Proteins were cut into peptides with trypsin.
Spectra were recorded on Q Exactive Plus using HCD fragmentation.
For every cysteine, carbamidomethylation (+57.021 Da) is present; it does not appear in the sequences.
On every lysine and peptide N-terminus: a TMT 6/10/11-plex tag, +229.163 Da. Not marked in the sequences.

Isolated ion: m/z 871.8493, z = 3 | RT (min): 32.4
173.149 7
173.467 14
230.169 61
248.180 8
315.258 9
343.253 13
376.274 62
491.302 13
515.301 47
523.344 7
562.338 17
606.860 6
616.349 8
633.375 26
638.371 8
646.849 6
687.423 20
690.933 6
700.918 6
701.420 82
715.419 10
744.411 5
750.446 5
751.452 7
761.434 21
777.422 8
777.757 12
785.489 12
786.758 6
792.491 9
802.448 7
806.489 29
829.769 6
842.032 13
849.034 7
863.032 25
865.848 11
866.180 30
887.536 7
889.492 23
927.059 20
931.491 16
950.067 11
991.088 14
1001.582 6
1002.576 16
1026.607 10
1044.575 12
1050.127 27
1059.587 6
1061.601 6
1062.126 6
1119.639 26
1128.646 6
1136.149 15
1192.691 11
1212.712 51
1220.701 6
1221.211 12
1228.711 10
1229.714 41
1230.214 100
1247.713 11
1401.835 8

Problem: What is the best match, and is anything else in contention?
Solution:
1) LGDTVSELKPLLQQAADK | 0.99

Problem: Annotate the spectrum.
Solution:
  376.27 y(1)
  491.30 y(2)
  562.34 y(3)
  633.38 y(4)
  761.43 y(5)
  889.49 y(6)
  1002.58 y(7)
  1212.71 y(9)
  606.86 y(9)²⁺
  785.49 y(10)²⁺
  842.03 y(11)²⁺
  950.07 y(13)²⁺
  1050.13 y(15)²⁺
  1136.15 y(17)²⁺
  343.25 b(1)
  515.30 b(3)
  616.35 b(4)
  715.42 b(5)
  802.45 b(6)
  931.49 b(7)
  1044.58 b(8)
  1401.84 b(9)
  701.42 b(9)²⁺
  806.49 b(11)²⁺
  863.03 b(12)²⁺
  927.06 b(13)²⁺
  991.09 b(14)²⁺
  1026.61 b(15)²⁺
  1062.13 b(16)²⁺
  1119.64 b(17)²⁺
  744.41 y(5)-NH3
  315.26 a(1)
  687.42 a(5)
  865.85 prec-H2O³⁺
  866.18 prec-NH3³⁺
  230.17 whole tag

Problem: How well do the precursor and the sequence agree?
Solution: The m/z should be 871.8525 in theory, so the error is -3.7 ppm.